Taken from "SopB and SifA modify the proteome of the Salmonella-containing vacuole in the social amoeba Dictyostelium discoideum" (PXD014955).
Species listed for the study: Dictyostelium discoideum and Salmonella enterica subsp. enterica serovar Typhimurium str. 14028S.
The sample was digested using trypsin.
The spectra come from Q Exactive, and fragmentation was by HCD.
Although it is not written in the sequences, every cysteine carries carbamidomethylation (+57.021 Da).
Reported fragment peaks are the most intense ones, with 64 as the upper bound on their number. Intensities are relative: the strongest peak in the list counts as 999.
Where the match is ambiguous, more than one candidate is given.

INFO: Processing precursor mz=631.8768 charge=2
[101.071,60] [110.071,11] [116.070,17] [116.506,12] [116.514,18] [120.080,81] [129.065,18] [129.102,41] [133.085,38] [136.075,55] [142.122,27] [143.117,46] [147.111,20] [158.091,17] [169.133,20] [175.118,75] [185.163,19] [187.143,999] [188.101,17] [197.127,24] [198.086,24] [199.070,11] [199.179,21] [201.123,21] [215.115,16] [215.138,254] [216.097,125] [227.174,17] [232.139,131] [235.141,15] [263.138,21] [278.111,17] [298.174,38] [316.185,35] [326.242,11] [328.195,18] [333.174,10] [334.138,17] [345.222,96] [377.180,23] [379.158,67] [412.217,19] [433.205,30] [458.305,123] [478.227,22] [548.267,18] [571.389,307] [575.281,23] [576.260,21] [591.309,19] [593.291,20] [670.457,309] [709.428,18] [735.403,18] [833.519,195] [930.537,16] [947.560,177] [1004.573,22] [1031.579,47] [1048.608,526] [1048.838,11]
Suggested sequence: TITNYVLLIGR, very strong
PTMs: none | Calculated mass: 1261.7394 Da | Precursor error: -0.3 ppm | Backbone bonds with an ion: 9 of 10 | Taxon: Dictyostelium discoideum | Observed mass: 1261.739 Da | Peptide ends: one end was not made by the enzyme
Peak annotations:
[101.071,60][none] [110.071,11][none] [116.070,17][none] [116.506,12][none] [116.514,18][none] [120.080,81][none] [129.065,18][none] [129.102,41][none] [133.085,38][none] [136.075,55][Imm-Y] [142.122,27][none] [143.117,46][none] [147.111,20][none] [158.091,17][y1-NH3+] [169.133,20][none] [175.118,75][y1+] [185.163,19][none] [187.143,999][a2+] [188.101,17][int. TN-CO] [197.127,24][b2-H2O+] [198.086,24][int. TN-H2O] [199.070,11][none] [199.179,21][int. LL-CO] [201.123,21][none] [215.115,16][y2-NH3+] [215.138,254][b2+] [216.097,125][int. TN] [227.174,17][int. LL] [232.139,131][y2+] [235.141,15][int. YV-CO] [263.138,21][int. YV] [278.111,17][int. NY] [298.174,38][b3-H2O+] [316.185,35][b3+] [326.242,11][int. VLL] [328.195,18][y3-NH3+] [333.174,10][none] [334.138,17][none] [345.222,96][y3+] [377.180,23][int. NYV] [379.158,67][int. TNY] [412.217,19][b4-H2O+] [433.205,30][none] [458.305,123][y4+] [478.227,22][int. TNYV] [548.267,18][none] [571.389,307][y5+] [575.281,23][b5-H2O+] [576.260,21][b5-NH3+] [591.309,19][none] [593.291,20][b5+] [670.457,309][y6+] [709.428,18][none] [735.403,18][none] [833.519,195][y7+] [930.537,16][y8-NH3+] [947.560,177][y8+] [1004.573,22][none] [1031.579,47][y9-NH3+] [1048.608,526][y9+] [1048.838,11][none]